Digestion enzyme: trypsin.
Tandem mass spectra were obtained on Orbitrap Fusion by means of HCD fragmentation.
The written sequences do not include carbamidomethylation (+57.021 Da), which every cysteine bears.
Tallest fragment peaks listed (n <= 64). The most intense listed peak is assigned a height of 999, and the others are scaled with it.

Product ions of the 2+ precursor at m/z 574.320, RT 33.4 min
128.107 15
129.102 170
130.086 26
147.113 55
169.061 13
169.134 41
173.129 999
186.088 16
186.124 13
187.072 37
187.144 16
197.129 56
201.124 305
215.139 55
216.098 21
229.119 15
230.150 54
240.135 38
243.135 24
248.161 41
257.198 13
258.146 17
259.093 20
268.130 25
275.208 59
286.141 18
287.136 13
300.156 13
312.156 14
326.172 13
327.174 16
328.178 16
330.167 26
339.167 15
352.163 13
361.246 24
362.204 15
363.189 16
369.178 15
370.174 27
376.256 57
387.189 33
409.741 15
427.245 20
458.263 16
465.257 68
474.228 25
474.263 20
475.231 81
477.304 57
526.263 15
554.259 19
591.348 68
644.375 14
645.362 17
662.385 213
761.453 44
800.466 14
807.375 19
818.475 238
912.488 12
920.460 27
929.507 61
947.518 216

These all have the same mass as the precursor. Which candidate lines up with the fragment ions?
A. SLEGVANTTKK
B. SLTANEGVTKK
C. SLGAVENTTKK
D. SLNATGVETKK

Which one? A, SLEGVANTTKK. Number of matched b and y ions: 14 for A, 6 for B, 9 for C and 6 for D.

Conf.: 99%
Peak annotations: y1+ at 147.113, y2+ at 275.208, y3+ at 376.256, y4+ at 477.304, y5+ at 591.348, y6+ at 662.385, y7+ at 761.453, y8+ at 818.475, y8++ at 409.741, y9+ at 947.518, y9++ at 474.263, b2+ at 201.124, b3+ at 330.167, b4+ at 387.189, y1-H2O+ at 129.102, y1-NH3+ at 130.086, y2-H2O+ at 257.198, y6-H2O+ at 644.375, y6-NH3+ at 645.362, y8-H2O+ at 800.466, y9-H2O+ at 929.507, y9-H2O++ at 465.257, b3-H2O+ at 312.156, b4-H2O+ at 369.178, a2+ at 173.129, internal EG-H2O at 169.061, internal AN at 186.088, internal EG at 187.072, internal LE-CO at 215.139, internal NT at 216.098, internal TK at 230.150, internal LE at 243.135, internal EGV-H2O at 268.130, internal EGV at 286.141, internal ANT at 287.136, internal LEG at 300.156